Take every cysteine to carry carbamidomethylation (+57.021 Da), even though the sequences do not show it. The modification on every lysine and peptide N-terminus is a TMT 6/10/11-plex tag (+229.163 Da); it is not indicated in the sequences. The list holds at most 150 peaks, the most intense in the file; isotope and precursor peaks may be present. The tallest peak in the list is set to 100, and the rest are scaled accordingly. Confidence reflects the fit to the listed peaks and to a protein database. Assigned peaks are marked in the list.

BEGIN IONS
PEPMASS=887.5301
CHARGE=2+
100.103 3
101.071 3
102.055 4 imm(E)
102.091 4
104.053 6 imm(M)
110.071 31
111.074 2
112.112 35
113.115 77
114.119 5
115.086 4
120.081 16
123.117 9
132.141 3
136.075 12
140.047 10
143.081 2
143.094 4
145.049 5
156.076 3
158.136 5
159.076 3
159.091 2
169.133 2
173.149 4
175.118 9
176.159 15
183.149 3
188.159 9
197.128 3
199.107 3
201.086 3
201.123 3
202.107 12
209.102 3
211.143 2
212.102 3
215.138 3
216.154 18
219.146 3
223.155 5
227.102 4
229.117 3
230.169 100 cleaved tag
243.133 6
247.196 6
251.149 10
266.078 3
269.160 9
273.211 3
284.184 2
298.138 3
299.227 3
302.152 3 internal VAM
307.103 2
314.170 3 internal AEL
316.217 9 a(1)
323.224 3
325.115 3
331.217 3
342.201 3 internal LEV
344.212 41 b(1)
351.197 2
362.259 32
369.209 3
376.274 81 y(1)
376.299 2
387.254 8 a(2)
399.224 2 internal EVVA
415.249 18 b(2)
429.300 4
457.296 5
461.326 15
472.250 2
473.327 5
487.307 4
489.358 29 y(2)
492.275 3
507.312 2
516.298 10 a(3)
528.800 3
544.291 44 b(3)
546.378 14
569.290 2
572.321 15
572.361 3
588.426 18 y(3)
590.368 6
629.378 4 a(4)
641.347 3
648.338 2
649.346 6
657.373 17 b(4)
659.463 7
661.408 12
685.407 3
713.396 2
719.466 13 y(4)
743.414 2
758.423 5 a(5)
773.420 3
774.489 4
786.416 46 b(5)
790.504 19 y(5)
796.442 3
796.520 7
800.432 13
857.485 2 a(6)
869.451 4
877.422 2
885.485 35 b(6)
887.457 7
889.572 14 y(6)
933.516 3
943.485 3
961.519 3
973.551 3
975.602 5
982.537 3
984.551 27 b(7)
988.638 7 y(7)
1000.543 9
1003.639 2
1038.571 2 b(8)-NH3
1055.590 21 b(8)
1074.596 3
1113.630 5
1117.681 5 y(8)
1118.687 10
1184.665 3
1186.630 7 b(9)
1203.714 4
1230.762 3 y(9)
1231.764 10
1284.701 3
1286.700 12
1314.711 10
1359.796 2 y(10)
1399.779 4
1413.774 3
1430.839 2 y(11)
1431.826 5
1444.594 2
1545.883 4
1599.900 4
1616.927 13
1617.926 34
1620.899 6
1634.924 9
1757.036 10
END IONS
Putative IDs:
* NAELEVVAMVIK: 0.99
Modifications: only the fixed ones
Cleavages seen: 11 of 11
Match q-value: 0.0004
From protein: Myosin VIIa (NEMVEDRAFT_v1g162932, A7RUQ0)
Protein positions: 565-576
Species: Nematostella vectensis
Observed mass: 1773.046 Da
Order not shown by the fragments: none

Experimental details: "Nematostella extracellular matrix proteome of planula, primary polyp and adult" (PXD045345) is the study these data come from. The sample material stems from Nematostella vectensis. Sample details: material: decellularized mesoglea (extracellular matrix). The protein sample was treated with trypsin for digestion. The experiment used Q Exactive as its mass spectrometer.